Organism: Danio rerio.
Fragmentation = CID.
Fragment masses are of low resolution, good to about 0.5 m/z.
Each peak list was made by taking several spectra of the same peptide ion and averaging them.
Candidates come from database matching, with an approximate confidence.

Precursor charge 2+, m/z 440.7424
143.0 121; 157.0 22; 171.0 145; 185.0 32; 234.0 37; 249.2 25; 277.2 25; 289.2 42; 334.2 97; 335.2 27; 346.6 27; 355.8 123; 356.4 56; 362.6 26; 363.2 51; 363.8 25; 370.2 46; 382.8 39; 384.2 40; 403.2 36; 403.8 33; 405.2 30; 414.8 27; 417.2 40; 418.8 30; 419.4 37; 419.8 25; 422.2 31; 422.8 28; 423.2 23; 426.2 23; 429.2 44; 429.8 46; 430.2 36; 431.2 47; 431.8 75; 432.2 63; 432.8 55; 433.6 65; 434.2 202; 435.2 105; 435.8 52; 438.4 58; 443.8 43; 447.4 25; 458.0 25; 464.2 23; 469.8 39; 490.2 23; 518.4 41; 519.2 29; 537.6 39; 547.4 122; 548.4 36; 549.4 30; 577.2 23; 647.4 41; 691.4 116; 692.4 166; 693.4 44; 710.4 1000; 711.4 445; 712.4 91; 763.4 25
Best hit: AVYIAESK
Est. probability: 99%
Other candidates: none found
Matched intensity: 58% | Bonds covered: 5 of 7 | Stretches of unproven order: A1-V2, S7-K8
Peak assignments:
143.0 121 a2; 157.0 22 unassigned; 171.0 145 b2; 185.0 32 unassigned; 234.0 37 unassigned; 249.2 25 unassigned; 277.2 25 unassigned; 289.2 42 unassigned; 334.2 97 b3; 335.2 27 unassigned; 346.6 27 unassigned; 355.8 123 y6^2; 356.4 56 unassigned; 362.6 26 unassigned; 363.2 51 y3; 363.8 25 unassigned; 370.2 46 unassigned; 382.8 39 unassigned; 384.2 40 unassigned; 403.2 36 unassigned; 403.8 33 unassigned; 405.2 30 unassigned; 414.8 27 unassigned; 417.2 40 y4-17; 418.8 30 unassigned; 419.4 37 unassigned; 419.8 25 unassigned; 422.2 31 unassigned; 422.8 28 unassigned; 423.2 23 unassigned; 426.2 23 unassigned; 429.2 44 b4-18; 429.8 46 unassigned; 430.2 36 unassigned; 431.2 47 unassigned; 431.8 75 unassigned; 432.2 63 unassigned; 432.8 55 unassigned; 433.6 65 unassigned; 434.2 202 y4; 435.2 105 unassigned; 435.8 52 unassigned; 438.4 58 unassigned; 443.8 43 unassigned; 447.4 25 unassigned; 458.0 25 unassigned; 464.2 23 unassigned; 469.8 39 unassigned; 490.2 23 unassigned; 518.4 41 b5; 519.2 29 unassigned; 537.6 39 unassigned; 547.4 122 y5; 548.4 36 y5 iso1; 549.4 30 unassigned; 577.2 23 unassigned; 647.4 41 b6; 691.4 116 unassigned; 692.4 166 y6-18; 693.4 44 unassigned; 710.4 1000 y6; 711.4 445 y6 iso1; 712.4 91 unassigned; 763.4 25 unassigned